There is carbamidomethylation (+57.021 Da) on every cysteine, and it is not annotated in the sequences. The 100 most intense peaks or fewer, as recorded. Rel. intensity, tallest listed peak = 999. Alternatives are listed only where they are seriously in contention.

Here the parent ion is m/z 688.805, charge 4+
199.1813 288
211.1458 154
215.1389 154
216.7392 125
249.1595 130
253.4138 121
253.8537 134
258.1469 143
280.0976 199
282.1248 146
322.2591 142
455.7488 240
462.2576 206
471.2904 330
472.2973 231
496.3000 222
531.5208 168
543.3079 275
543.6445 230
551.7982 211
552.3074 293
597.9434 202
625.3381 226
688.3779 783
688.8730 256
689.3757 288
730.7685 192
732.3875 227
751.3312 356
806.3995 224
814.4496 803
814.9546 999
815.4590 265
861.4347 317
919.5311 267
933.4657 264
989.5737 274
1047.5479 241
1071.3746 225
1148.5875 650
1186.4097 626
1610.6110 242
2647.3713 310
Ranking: {"LKPHQVDGVQFMWDCCCESVEK": "90%"}
Chemical formula: C117H178N32O37S4 | Intensity explained: 16% | Bond coverage: 6 of 21 | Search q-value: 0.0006 | From protein: Transcriptional regulator ATRX (Atrx, Q61687) | Protein positions: 1545-1566 | Taxon: Mus musculus | Precursor neutral mass: 2751.191 Da | Order not shown by the fragments: L1-Q10, M12-W13, C17-E18, S19-K22
Fragment matches: 462.26 is y4, 751.33 is y6, 1071.37 is y8, 1186.41 is y9, 551.80 is b10²⁺, 625.34 is b11²⁺, 258.15 is y2-H2O

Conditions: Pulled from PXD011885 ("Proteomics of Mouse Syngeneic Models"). Species sampled: Mus musculus. Experimental condition: strain: LLCsr; tumor type: lung cancer; extract: membrane-enriched fraction. The sample was digested using trypsin. Acquisition: HCD on Q Exactive.